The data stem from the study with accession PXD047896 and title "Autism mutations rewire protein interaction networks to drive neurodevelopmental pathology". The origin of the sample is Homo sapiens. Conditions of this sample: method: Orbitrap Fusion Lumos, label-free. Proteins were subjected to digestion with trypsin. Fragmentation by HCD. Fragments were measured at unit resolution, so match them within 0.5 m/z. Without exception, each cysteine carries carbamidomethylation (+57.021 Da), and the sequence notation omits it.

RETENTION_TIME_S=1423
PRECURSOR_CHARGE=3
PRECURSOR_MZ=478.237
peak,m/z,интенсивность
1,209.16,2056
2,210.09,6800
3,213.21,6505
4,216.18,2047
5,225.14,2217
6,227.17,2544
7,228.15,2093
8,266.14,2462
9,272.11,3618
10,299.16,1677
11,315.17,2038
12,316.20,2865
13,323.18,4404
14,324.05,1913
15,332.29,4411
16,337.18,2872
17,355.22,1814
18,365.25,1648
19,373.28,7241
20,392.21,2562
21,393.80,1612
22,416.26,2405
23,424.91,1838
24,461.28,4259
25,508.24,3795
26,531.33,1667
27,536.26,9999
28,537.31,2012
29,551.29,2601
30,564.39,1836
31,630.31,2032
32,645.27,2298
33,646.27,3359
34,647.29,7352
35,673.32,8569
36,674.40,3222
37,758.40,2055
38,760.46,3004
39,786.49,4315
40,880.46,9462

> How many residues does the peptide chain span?
11 residues in total.

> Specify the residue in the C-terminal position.
It is lysine (K).

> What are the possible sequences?
RSEYHLWEGQK
Reliability: very strong

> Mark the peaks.
y_3 at 332.29; y_4 at 461.28; y_5 at 647.29; y_6 at 760.46; b_3 at 373.28; b_4 at 536.26; b_5 at 673.32; b_5 2+ at 337.18; b_6 at 786.49; b_6 2+ at 393.80; b_8 2+ at 551.29; b_2-NH3 at 227.17; b_3-H2O at 355.22; a_2 at 216.18; y_5-H2O 2+ or y_3-NH3 at 315.17; b_4 isotope at 537.31; b_5 isotope at 674.40

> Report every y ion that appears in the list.
y3, y4, y5 and y6.

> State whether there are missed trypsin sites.
1 altogether: after R1.

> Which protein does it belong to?
Uncharacterized protein KIAA0232 (KIAA0232, Q92628), residues 880 to 890.

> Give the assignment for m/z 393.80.
m/z: 393.80 | Ion: b_6 2+ | Description: the first 6 residues (RSEYHL), charge 2+